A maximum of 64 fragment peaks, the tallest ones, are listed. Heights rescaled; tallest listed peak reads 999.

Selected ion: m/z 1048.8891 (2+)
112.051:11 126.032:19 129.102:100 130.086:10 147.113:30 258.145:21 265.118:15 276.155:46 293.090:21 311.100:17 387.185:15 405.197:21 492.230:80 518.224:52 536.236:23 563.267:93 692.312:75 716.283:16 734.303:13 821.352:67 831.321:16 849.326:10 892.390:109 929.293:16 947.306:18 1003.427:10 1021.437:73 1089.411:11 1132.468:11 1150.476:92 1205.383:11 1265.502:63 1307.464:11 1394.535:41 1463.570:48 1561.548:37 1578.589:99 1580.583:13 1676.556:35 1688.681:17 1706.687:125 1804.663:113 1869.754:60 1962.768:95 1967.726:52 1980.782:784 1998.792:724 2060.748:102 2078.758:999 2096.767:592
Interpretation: EYKDS(ph)EDEEAEEASEEK
Match probability: 0.99
Intensity explained: 44%; Cleavages seen: 16 of 16; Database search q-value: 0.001; Protein: ENTH domain-containing protein (A0A913Y584); Residues whose order the peaks leave open: none
Fragment assignments: 147.113 -> y1, 276.155 -> y2, 405.197 -> y3, 492.230 -> y4, 563.267 -> y5, 692.312 -> y6, 821.352 -> y7, 892.390 -> y8, 1021.437 -> y9, 1150.476 -> y10, 1265.502 -> y11, 1394.535 -> y12, 1561.548 -> y13, 1676.556 -> y14, 1804.663 -> y15, 1967.726 -> y16, 536.236 -> b4, 947.306 -> b7, 1205.383 -> b9, 129.102 -> y1-H2O, 130.086 -> y1-NH3, 258.145 -> y2-H2O, 387.185 -> y3-H2O, 1003.427 -> y9-H2O, 1132.468 -> y10-H2O, 1463.570 -> y13-H3PO4, 1578.589 -> y14-H3PO4, 1706.687 -> y15-H3PO4, 1869.754 -> y16-H3PO4, 518.224 -> b4-H2O, 734.303 -> b6-H3PO4, 849.326 -> b7-H3PO4, 929.293 -> b7-H2O, 265.118 -> a2, 2096.767 -> p

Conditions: The sample analysed here came from Exaiptasia diaphana. Experimental condition: material: whole anemones; extract: TiO2 phosphopeptide enrichment after high pH fractionation. Proteins were subjected to digestion with trypsin. The peak lists were processed by MaxQuant, which moves fragments of known charge to their 1+ m/z.